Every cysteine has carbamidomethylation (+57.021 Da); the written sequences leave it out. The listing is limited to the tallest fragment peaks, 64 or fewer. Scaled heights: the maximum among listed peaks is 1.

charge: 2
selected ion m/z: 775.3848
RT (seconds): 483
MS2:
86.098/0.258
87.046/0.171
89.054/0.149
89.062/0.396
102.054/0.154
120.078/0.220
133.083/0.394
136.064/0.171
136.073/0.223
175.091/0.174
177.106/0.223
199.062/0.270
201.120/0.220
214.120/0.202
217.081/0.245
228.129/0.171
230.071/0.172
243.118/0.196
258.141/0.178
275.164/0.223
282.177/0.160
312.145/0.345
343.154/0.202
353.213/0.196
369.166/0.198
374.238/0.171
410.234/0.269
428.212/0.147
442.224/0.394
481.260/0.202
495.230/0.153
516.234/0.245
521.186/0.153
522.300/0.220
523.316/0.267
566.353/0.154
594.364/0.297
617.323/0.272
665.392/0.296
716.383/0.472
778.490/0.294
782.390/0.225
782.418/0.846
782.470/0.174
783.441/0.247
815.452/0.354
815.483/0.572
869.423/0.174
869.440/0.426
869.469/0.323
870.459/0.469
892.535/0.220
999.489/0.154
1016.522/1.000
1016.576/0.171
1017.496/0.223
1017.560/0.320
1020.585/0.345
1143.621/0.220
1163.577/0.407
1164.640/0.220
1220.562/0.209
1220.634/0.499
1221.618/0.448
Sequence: ESLGFFSPYFSLR, 99%
PTMs: none
Calculated monoisotopic mass: 1548.7613 Da
Precursor error: -4.0 ppm
Share of listed intensity explained: 28%
Bond coverage: 7 of 12
Neutral mass: 1548.755 Da
Fragment ions: 86.098 (imm. L/I), 102.054 (a1), 120.078 (imm. F), 136.073 (imm. Y), 217.081 (b2), 516.234 (b5-18), 522.300 (y4), 782.418 (y6), 869.440 (y7), 999.489 (y8-17), 1016.522 (y8), 1163.577 (y9), 1220.634 (y10)
Looks chimeric with: APLAQIAINAGYDGGVVVNEVQK (3+, m/z 776.08): 282.177 (b3), 374.238 (y3), 617.323 (y5), 665.392 (b7), 1020.585 (b11)

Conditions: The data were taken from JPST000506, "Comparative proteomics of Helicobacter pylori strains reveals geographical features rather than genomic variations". The sample: organism: Helicobacter pylori. Protease: trypsin.